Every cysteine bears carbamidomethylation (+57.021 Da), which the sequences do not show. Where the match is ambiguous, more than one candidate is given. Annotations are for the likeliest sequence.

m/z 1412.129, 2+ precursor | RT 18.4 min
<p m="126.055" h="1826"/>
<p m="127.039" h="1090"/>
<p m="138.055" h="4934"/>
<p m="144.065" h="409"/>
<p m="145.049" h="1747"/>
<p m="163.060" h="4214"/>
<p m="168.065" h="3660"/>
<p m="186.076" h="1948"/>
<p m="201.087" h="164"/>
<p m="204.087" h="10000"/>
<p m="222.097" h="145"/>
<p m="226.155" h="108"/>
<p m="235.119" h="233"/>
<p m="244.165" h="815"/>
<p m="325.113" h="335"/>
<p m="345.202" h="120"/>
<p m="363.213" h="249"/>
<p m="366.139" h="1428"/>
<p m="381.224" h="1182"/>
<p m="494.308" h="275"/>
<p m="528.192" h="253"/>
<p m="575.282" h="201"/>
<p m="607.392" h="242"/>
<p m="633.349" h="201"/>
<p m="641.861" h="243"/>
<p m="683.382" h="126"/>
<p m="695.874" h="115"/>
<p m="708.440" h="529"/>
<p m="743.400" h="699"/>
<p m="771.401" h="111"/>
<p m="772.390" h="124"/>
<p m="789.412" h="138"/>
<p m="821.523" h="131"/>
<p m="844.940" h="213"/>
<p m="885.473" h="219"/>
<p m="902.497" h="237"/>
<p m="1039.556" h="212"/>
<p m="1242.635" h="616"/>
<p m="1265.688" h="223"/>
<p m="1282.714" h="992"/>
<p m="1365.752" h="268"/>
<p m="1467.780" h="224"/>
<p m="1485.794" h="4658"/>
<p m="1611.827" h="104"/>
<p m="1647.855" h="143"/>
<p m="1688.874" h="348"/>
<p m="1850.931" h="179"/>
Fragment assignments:
138.055	oxonium HexNAc fragment
144.065	oxonium HexNAc fragment
168.065	oxonium HexNAc-2H2O
186.076	oxonium HexNAc-H2O
201.087	b2
204.087	oxonium HexNAc
226.155	y2-18
235.119	internal HP
244.165	y2
363.213	y3-18
366.139	oxonium HexHexNAc
381.224	y3
494.308	y4
528.192	oxonium Hex2HexNAc
575.282	b5
607.392	y5
641.861	Y0^2+
708.440	y6
743.400	Y1^2+
771.401	b7-18
772.390	b7-17
789.412	b7
821.523	y7
844.940	Y2^2+
885.473	b8-17
902.497	b8
1039.556	b9
1282.714	Y0
1485.794	Y1
1688.874	Y2
1850.931	Y3
Peptide call: AEFN[+1540.5285]ITLIHPK
Probability correct: 90%
Modified residues: an N-glycan of composition HexNAc2Hex7 on N4
Share of listed intensity explained: 75%
Protein's organism: Homo sapiens
Precursor neutral mass: 2822.243 Da
Order not fixed by the main ion series: A1-E2, F3-N4, P10-K11

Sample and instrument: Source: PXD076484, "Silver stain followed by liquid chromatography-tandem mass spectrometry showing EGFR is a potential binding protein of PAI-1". The analysed material came from Homo sapiens. Recorded for this sample: strain: Panc-1; material: pancreatic ductal adenocarcinoma cells; treatment: pull-down with bait Flag-PAI-1; extract: anti-Flag immunoprecipitate. The peptides result from digestion with trypsin. Spectra from Q Exactive Plus, fragmentation method HCD.